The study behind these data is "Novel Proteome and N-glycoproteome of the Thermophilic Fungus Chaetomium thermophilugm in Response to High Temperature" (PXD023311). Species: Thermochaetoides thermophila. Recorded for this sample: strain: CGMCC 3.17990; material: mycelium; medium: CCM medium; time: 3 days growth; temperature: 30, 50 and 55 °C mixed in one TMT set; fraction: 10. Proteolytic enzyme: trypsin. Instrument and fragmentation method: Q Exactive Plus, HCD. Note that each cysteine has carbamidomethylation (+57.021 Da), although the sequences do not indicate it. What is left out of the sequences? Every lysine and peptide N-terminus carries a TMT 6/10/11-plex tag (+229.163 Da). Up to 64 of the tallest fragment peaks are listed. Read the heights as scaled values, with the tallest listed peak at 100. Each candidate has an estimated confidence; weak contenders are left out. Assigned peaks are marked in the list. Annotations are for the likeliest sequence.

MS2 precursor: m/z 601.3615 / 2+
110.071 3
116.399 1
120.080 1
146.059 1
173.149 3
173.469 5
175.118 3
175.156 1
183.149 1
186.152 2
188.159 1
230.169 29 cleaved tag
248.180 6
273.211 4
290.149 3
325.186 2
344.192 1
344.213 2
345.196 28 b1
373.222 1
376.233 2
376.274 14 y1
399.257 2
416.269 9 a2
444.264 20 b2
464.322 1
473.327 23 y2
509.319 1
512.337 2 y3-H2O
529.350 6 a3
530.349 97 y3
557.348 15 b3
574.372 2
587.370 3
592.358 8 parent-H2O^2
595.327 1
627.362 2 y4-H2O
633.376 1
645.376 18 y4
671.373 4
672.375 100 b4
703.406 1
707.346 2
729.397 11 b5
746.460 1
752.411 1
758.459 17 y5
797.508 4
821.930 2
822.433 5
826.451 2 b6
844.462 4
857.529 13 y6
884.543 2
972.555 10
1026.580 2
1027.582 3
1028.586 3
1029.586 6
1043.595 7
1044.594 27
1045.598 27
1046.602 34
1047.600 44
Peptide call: DVLDGPK - 99%
Modified residues: only the fixed ones
Elemental formula: C48[13C]8H94N10[15N]2O16
Precursor mass error: -2.9 ppm
Intensity explained: 63%
Bond coverage: 6 of 6
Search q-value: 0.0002
Stretches of unproven order: none